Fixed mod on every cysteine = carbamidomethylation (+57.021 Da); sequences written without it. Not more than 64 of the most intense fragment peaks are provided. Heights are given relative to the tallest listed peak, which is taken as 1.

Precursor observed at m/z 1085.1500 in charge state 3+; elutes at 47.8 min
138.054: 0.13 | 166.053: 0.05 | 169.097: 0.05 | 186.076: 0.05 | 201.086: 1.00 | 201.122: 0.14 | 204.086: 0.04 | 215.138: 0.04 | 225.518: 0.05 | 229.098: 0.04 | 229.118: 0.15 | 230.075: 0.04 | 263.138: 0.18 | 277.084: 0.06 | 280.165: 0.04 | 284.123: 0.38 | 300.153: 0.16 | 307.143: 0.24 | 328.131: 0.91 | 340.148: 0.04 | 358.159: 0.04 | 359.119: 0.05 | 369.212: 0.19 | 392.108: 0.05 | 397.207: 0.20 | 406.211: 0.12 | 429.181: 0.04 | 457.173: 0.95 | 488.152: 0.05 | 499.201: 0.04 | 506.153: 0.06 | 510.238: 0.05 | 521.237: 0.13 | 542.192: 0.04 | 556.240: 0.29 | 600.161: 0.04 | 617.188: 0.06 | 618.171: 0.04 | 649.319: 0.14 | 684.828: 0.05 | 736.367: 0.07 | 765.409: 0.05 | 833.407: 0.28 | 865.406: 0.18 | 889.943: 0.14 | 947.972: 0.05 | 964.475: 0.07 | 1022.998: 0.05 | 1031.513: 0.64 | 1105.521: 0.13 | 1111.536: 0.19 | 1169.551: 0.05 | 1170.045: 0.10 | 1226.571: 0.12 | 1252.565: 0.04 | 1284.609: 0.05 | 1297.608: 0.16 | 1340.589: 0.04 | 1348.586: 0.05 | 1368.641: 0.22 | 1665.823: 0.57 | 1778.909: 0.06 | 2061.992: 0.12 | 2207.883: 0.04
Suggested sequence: CIAEVENDEMPADLPSLAADFVESKDVCK picked at isotope +1
How sure: low
Not ruled out: CIAEVEN[+0.9840]DEMPADLPSLAADFVESKDVCK (low)
Taxon: Homo sapiens
Assigned peaks (top candidate):
1031.51  y19++
1665.82  y15
284.12  int. PAD
833.41  y15++
307.14  y2
1368.64  y12
397.21  int. PADL
369.21  int. PSLA
1111.54  y9
865.41  y7
300.15  int. AEV
1297.61  y11
649.32  y11++
889.94  y16++
521.24  y4
2061.99  y19
1226.57  y10
406.21  y3
964.48  y8
736.37  y6
1778.91  y16
359.12  int. END
684.83  y12++
1023.00  y19-NH3++
358.16  int. EVE
429.18  int. EMPA
1340.59  y24++
340.15  int. EVE-H2O

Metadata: Derived from Homo sapiens. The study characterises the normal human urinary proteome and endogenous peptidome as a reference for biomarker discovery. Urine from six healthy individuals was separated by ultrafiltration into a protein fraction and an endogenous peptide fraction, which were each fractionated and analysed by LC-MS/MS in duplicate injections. Sample details: material: urine; clinical group: healthy; extract: protein fraction (ultrafiltration retentate, digested); fraction: fraction 3-5; method: LC-MS/MS, Q Exactive. The fragments were produced by HCD.